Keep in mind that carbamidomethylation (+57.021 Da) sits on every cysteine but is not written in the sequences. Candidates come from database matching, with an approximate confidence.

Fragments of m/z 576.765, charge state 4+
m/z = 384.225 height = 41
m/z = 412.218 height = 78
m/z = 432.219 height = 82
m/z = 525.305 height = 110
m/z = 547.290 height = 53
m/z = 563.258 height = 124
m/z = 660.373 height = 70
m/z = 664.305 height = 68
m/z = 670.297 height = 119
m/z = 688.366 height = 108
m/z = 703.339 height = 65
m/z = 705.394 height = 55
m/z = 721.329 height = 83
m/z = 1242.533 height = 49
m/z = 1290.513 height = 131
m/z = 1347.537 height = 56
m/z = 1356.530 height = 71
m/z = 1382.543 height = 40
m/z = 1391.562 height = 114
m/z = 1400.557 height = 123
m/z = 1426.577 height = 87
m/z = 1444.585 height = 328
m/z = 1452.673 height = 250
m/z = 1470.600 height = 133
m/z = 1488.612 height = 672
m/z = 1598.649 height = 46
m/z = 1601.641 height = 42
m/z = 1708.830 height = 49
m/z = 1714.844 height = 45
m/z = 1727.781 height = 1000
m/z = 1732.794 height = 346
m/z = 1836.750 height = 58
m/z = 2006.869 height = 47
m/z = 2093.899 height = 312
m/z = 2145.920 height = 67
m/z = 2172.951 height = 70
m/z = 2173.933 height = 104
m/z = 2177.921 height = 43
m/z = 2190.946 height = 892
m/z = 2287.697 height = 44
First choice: IPSAVGYQPTLATDMGTMQER with a potassium ion in place of a proton (+37.956 Da) (unlocalised)
Confidence: 0.90
Protein match: ATP synthase F(1) complex subunit beta, mitochondrial (ATP5F1B, P06576); Protein positions: 325-345; Organism: Homo sapiens; Measured neutral mass: 2303.031 Da
Fragment ions: 412.218 -> int. PSAVG; 432.219 -> y3; 525.305 -> b6; 563.258 -> y4; 660.373 -> a7; 664.305 -> y5; 688.366 -> b7; 721.329 -> y6; 1290.513 -> y11; 1391.562 -> y12; 1452.673 -> b14; 1470.600 -> y13-H2O; 1488.612 -> y13; 1598.649 -> y14-H2O; 1836.750 -> y16; 2006.869 -> y18; 2093.899 -> y19; 2172.951 -> y20-H2O; 2173.933 -> y20-NH3; 2190.946 -> y20

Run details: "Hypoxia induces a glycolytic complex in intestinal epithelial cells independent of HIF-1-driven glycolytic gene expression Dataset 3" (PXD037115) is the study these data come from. Sample from Homo sapiens. Experimental condition: strain: Caco-2; material: cells. The sample was digested using trypsin. Acquired on Q Exactive. Where isotope peaks gave a fragment's charge, it was converted to its singly charged m/z.